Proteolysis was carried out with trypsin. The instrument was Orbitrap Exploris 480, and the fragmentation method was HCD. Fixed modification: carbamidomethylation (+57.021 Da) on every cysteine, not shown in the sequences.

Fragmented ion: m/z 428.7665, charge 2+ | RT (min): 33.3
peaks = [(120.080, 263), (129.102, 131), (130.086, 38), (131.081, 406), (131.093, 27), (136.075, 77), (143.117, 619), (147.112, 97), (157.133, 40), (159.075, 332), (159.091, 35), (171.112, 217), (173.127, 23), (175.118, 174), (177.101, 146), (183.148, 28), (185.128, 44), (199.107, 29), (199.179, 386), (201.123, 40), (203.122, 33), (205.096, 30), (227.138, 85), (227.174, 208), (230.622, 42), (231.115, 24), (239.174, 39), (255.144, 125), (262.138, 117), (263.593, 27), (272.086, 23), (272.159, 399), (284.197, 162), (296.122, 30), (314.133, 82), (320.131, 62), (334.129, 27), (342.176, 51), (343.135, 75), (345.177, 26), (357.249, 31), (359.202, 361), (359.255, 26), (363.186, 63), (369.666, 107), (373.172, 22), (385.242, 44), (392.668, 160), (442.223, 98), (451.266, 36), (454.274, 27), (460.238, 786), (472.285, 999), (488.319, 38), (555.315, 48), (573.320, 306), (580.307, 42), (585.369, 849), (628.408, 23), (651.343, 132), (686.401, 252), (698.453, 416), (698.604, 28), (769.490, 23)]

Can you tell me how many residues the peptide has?
A total of 8 residues.

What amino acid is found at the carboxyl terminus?
R (arginine).

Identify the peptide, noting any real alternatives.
{"SALLLSPR": 0.99}

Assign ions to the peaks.
175.118: y(1)
359.202: y(3)
472.285: y(4)
698.453: y(6)
769.490: y(7)
159.075: b(2)
272.159: b(3)
385.242: b(4)
255.144: y(2)-NH3
342.176: y(3)-NH3
454.274: y(4)-H2O
131.081: a(2)
357.249: a(4)
157.133: internal AL-CO
173.127: internal LS-CO
185.128: internal AL
199.179: internal LL-CO
201.123: internal LS
227.174: internal LL

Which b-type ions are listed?
b2, b3 and b4.

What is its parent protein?
Cell division cycle protein 27 homolog (mat-1, Q9N593), residues 620 to 627.

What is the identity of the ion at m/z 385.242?
m/z 385.242 represents b(4), namely the first 4 residues (SALL), charge 1+.